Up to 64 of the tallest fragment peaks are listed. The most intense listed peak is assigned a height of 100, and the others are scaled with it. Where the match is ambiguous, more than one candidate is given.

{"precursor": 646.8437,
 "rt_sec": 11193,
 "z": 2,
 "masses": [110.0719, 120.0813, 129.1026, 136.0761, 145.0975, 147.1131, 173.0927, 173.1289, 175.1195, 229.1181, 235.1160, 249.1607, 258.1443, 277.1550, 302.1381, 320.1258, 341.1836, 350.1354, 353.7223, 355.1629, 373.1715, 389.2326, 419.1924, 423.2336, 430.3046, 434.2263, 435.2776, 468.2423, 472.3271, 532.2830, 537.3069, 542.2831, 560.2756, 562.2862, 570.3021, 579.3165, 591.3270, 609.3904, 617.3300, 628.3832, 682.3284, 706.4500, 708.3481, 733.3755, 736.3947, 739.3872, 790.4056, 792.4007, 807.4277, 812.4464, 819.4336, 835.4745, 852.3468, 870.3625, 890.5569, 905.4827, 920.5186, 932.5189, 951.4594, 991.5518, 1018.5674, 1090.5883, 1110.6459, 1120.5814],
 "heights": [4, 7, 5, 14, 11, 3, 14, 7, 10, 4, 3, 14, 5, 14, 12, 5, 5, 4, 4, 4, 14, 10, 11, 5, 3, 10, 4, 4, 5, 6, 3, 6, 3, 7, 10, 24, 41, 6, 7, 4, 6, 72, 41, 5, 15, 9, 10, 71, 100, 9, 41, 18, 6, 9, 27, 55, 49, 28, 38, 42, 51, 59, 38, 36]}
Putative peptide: TAEAIVEW(kyn)IEK
Match probability: 90%
Monoisotopic mass: 1291.6660 Da
Share of listed intensity explained: 34%
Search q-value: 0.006
Protein match: Protein disulfide-isomerase (BN1205_009420, A0A0F7UU04)
Neutral mass: 1291.673 Da
Identified fragments:
129.1026: y1-H2O+
145.0975: a2+
147.1131: y1+
173.0927: b2+
258.1443: y2-H2O+
302.1381: b3+
355.1629: b4-H2O+
373.1715: b4+
389.2326: y3+
419.1924: int VEW(kyn)
468.2423: b5-H2O+
562.2862: y4-NH3+
579.3165: y4+
708.3481: y5+
790.4056: y6-NH3+
807.4277: y6+
920.5186: y7+
991.5518: y8+
1120.5814: y9+

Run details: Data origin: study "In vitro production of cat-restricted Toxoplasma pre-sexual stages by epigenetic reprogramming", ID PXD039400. The study covers Homo sapiens and Toxoplasma gondii RH. The sample: strain: RH AP2XII-1 mAID / AP2XI-2 mAID; material: infected human foreskin fibroblast cells; genotype: AP2XII-1 and AP2XI-2 conditional double knockdown (auxin-inducible degron); treatment: indole-3-acetic acid (AP2 depletion); time: 48 h; medium: DMEM with 10% fetal bovine serum. The enzyme used for digestion was trypsin. The instrument in this experiment was Q Exactive HF.